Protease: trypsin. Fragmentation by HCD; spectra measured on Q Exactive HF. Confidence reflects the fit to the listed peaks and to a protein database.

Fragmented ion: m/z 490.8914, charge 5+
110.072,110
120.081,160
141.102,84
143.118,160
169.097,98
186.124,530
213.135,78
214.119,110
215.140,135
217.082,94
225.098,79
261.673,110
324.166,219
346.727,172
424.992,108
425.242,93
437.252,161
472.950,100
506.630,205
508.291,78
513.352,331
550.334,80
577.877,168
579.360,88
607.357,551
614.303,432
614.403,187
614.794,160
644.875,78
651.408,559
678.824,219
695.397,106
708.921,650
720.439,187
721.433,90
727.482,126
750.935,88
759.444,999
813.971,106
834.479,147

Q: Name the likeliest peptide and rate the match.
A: VSHLLGINVTDFTRGILTPRIK, secure

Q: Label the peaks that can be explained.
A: immonium H at 110.07, immonium F at 120.08, b2-H2O at 169.10, NV-CO internal at 186.12, NV internal at 214.12, LT internal at 215.14, TD internal at 217.08, SH internal at 225.10, b3 at 324.17, b4 at 437.25, y12 3+ at 472.95, y13 3+ at 506.63, y4 at 513.35, b5 at 550.33, y10 2+ at 577.88, a6 at 579.36, b6 at 607.36, y5 at 614.40, y11 2+ at 651.41, y12 2+ at 708.92, b7 at 720.44, y6 at 727.48, y13-NH3 2+ at 750.94, y13 2+ at 759.44, b8 at 834.48